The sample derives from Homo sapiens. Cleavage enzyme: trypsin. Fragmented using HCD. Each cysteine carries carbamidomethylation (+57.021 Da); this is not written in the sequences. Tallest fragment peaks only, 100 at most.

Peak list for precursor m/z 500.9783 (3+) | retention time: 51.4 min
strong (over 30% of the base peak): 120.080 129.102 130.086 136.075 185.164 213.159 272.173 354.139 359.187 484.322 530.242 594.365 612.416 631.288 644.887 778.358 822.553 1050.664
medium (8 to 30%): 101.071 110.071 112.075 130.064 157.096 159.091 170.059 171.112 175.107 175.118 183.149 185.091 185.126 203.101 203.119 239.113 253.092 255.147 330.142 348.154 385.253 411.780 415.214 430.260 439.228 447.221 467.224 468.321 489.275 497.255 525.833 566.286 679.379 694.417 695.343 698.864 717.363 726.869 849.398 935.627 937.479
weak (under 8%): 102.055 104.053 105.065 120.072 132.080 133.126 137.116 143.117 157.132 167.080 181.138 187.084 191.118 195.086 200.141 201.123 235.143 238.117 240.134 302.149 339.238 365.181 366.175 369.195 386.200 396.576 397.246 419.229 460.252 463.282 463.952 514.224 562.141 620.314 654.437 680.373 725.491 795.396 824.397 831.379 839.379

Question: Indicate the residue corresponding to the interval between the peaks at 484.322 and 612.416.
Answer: The interval measures 128.094 and matches lysine (K), residue mass 128.095.

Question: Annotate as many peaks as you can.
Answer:
- 110.071: H immonium
- 175.118: y1
- 185.164: a2
- 213.159: b2
- 255.147: y2-NH3
- 272.173: y2
- 339.238: internal PIK
- 354.139: internal THD
- 366.175: internal HDI
- 385.253: y3
- 396.576: y10³⁺
- 411.780: y7²⁺
- 430.260: y11³⁺
- 463.282: y12³⁺
- 467.224: internal THDI
- 468.321: y8²⁺
- 484.322: y4
- 525.833: y9²⁺
- 566.286: b5
- 594.365: y10²⁺
- 612.416: y5
- 644.887: y11²⁺
- 679.379: b6
- 694.417: y12²⁺
- 725.491: y6
- 822.553: y7
- 935.627: y8
- 1050.664: y9

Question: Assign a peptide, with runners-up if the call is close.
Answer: IVTHDIPIKVIPR
Estimated confidence: very strong
Looks chimeric with: WLSSQPSFKLEPTQGHR/4 at m/z 500.26, with y3 369.195, y4 497.255, y7 824.397, y8 937.479